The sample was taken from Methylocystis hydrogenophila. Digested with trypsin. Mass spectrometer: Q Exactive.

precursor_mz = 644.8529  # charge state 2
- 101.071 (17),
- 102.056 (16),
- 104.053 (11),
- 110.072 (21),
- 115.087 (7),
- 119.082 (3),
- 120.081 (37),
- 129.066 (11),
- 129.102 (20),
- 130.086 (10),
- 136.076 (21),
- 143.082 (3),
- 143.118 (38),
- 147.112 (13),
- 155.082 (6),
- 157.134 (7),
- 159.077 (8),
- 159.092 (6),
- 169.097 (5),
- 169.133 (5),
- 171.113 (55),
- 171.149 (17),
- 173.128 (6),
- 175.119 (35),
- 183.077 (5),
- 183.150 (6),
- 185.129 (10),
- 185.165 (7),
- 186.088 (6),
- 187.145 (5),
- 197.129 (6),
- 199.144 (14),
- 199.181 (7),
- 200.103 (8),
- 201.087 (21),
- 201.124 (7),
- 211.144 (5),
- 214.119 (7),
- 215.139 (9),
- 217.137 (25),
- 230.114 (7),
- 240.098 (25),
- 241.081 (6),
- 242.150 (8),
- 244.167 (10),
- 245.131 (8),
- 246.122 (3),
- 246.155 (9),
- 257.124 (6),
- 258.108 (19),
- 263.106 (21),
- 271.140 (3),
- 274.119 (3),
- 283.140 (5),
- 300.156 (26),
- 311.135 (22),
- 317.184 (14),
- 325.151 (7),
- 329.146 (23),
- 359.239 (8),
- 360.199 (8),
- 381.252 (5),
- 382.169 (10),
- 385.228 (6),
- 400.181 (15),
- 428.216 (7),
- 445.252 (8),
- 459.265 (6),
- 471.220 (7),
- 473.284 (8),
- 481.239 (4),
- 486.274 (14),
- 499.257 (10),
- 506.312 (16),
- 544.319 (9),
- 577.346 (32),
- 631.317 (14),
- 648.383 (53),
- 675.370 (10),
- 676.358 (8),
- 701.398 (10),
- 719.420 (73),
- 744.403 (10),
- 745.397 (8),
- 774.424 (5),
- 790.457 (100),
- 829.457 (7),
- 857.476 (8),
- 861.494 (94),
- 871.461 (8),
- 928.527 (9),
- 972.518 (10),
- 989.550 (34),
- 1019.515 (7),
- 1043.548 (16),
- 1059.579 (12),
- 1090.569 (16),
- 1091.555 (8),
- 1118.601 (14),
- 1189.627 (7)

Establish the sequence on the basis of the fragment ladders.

The precursor's neutral mass is 1287.691 Da, given m/z 644.8529 and charge 2+.

We read the y series from the C-terminus, starting from water plus a proton (19.018):
y1 175.119: +156.101 = R
y2 246.155: +71.036 = A
y3 359.239: +113.084 = L/I
y4 506.312: +147.073 = F
y5 577.346: +71.034 = A
y6 648.383: +71.037 = A
y7 719.420: +71.037 = A
y8 790.457: +71.037 = A
y9 861.494: +71.037 = A
y10 989.550: +128.056 = Q
y11 1118.601: +129.051 = E
y12 1189.627: +71.026 = A
What is left from the last y ion to MH+: 99.07 = V

From a start of one proton (1.007), the b ions read from the N-terminal end:
b2 171.113: +170.106 = possibly A + V, or G + L/I
b3 300.156: +129.043 = E
b4 428.216: +128.060 = Q
b5 499.257: +71.041 = A
b 1043.548: +544.291 = an unassigned stretch
Delta (MH+ - H2O - last b): 227.14 = possibly A + R, or L/I + N, or Q + V

The sequence assigned to this spectrum is VAEQAAAAAFLAR, and its computed mass is 1287.694 Da. These steps cannot tell L from I.

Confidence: very high
Peak identities: y1+ = 175.12; y2+ = 246.16; y3+ = 359.24; y4+ = 506.31; y5+ = 577.35; y6+ = 648.38; y7+ = 719.42; y8+ = 790.46; y9+ = 861.49; y10+ = 989.55; y11+ = 1118.60; y12+ = 1189.63; b2+ = 171.11; b3+ = 300.16; b4+ = 428.22; b5+ = 499.26; b11+ = 1043.55; y10-NH3+ = 972.52; b5-H2O+ = 481.24; a2+ = 143.12; int(AA-CO) = 115.09; int(AA) = 143.08; int(LA-CO) = 157.13; int(AE-H2O) = 183.08; int(LA) = 185.13; int(QA) = 200.10; int(AE) = 201.09; int(AAA) = 214.12; int(EQ-CO) = 230.11; int(EQ-H2O) = 240.10; int(EQ) = 258.11; int(QAA) = 271.14; int(AEQ-H2O) = 311.14; int(AEQ) = 329.15; int(AEQA) = 400.18; imm. Q = 101.07; imm. E = 102.06; imm. F = 120.08